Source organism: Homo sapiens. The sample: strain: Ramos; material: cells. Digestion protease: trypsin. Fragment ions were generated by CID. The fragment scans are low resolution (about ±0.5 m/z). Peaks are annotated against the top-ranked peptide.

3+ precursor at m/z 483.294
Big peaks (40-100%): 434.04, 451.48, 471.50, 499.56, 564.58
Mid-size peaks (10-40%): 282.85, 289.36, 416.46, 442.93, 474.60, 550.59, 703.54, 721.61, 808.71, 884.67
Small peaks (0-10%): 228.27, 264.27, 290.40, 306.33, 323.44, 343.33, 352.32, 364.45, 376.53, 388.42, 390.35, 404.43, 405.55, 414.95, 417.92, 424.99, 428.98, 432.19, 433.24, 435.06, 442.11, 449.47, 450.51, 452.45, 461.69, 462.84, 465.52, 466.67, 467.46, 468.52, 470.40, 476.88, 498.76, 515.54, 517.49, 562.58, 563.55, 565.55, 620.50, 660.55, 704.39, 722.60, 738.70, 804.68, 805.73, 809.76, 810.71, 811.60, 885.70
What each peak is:
282.85 y2++
364.45 y3++
414.95 y4++
434.04 b5-H2O++
442.93 b5++
451.48 y1+
452.45 y1+ iso1
499.56 b6++
564.58 y2+
565.55 y2+ iso1
620.50 b3+
703.54 b4-H2O+
704.39 b4-H2O+ iso1
721.61 b4+
722.60 b4+ iso1
884.67 b5+
885.70 b5+ iso1
Peptide: [TMTpro]-EVSTYIK[TMTpro] (prob. 65%); none of these (prob. 35%)
Neutral mass: 1446.860 Da